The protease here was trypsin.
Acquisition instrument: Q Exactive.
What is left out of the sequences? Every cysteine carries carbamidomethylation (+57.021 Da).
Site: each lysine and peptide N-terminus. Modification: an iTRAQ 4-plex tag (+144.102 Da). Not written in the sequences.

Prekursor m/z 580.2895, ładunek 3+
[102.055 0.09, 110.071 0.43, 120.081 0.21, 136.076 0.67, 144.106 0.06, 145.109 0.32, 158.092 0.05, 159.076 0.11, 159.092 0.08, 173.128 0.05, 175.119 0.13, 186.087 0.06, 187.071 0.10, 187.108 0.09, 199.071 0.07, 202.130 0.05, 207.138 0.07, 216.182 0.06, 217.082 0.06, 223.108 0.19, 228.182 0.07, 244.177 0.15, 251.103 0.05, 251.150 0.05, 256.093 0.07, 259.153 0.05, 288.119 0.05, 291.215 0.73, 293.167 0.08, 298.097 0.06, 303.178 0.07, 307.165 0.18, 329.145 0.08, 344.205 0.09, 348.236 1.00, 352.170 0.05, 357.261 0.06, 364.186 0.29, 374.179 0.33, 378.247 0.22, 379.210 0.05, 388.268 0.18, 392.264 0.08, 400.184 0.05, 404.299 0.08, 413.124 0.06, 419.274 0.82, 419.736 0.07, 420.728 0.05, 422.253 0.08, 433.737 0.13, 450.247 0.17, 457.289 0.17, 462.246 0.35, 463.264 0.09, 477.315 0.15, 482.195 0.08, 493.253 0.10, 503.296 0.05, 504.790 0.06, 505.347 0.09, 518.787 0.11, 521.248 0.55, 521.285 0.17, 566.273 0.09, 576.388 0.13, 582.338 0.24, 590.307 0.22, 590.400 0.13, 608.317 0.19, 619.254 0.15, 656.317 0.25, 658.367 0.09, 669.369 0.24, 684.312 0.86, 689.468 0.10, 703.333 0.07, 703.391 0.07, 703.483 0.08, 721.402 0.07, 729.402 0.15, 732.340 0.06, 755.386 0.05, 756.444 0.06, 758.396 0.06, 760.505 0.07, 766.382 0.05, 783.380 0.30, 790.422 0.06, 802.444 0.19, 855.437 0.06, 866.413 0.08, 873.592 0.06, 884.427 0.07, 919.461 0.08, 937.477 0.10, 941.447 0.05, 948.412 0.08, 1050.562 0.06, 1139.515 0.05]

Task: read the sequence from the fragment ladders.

The neutral mass calculated from the precursor m/z 580.2895 and charge 3+ is 1737.847 Da.

y ladder, read from the C-terminal end, beginning with water plus a proton (19.018):
y1 291.215: +272.197 = K(+144.10)
y2 348.236: +57.021 = G
y3 419.274: +71.038 = A
y4 582.338: +163.064 = Y
y5 669.369: +87.031 = S
y 855.437: +186.068 = a gap (could be W, or A + D, or E + G, in either order)
Remainder from the last y ion to MH+: 883.42 = residues not identified by this step

b series | from N-terminus | start H+ (1.007):
b1 259.153: +258.146 = N with the terminal +144.10
b2 374.179: +115.026 = D
b3 521.248: +147.069 = F
b4 684.312: +163.064 = Y
b5 783.380: +99.068 = V
b6 884.427: +101.047 = T
b7 941.447: +57.020 = G

Across the two ladders, b 941.447 to the complement of y 669.369: 129.05 = E

The match is NDFYVTGESYAGK (calculated mass 1737.845 Da).

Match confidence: 0.99
Assignments: y1 291.215 | y2 348.236 | y3 419.274 | y4 582.338 | y5 669.369 | y7 855.437 | b1 259.153 | b2 374.179 | b3 521.248 | b4 684.312 | b5 783.380 | b6 884.427 | b7 941.447 | y12-NH3++ 732.340 | b6-H2O 866.413 | b9-H2O 1139.515 | a3 493.253 | a4 656.317 | a5 755.386 | int(TG) 159.076 | int(GE) 187.071 | int(ES-H2O) 199.071 | int(ES) 217.082 | int(SY-CO) 223.108 | int(SY) 251.103 | int(TGE) 288.119 | int(YVT) 364.186 | imm(E) 102.055 | imm(F) 120.081 | imm(Y) 136.076 | tag ion 145.109